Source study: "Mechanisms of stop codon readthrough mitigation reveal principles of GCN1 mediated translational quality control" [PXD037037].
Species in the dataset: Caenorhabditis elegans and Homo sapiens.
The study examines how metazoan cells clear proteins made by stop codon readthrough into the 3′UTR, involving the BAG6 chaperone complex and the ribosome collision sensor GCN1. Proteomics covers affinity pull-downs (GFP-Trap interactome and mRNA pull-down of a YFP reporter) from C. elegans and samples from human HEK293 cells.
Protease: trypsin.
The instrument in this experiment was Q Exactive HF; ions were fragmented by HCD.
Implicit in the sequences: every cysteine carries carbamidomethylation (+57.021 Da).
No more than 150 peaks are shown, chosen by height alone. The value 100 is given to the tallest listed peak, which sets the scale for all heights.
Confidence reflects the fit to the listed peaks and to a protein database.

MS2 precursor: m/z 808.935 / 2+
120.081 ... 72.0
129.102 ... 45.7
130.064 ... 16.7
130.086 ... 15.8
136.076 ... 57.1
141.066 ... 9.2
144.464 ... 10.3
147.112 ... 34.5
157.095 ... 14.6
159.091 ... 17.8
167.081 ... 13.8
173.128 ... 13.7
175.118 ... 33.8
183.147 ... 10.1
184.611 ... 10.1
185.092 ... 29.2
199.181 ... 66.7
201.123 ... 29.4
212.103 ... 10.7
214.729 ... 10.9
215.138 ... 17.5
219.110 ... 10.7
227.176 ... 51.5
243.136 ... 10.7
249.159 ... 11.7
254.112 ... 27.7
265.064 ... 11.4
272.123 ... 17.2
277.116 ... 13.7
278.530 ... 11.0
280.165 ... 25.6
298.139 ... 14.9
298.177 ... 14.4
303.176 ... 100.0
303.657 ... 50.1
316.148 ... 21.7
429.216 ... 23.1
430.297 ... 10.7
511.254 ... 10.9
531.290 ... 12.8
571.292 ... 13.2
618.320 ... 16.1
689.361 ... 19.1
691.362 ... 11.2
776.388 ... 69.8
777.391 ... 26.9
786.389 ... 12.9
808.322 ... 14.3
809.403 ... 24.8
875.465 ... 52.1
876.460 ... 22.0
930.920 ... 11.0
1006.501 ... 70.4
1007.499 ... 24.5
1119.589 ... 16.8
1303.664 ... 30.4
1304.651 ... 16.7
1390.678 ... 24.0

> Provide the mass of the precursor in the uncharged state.
1615.855 Da, where the mass equals 2 times (m/z − 1.00728).

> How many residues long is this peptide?
15 residues long.

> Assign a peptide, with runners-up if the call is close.
ILSPSIMVSASIDQR (99%)

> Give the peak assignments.
167.081: internal SP-18, 173.128: internal LS-28, 175.118: y1, 185.092: internal SP, 199.181: a2, 201.123: internal LS, 227.176: b2, 254.112: internal SPS-18, 272.123: internal SPS, 280.165: internal LSP-18, 298.139: internal SID-18, 298.177: internal LSP, 303.176: y2, 316.148: internal SID, 429.216: internal PSIM, 531.290: y4, 618.320: y5, 689.361: y6, 776.388: y7, 777.391: y7+i, 875.465: y8, 1006.501: y9, 1007.499: y9+i, 1119.589: y10, 1303.664: y12, 1390.678: y13

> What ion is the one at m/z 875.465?
The identity of the m/z 875.465 peak is y8: the last 8 residues (VSASIDQR), charge 1+.

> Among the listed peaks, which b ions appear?
b2.

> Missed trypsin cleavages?
No.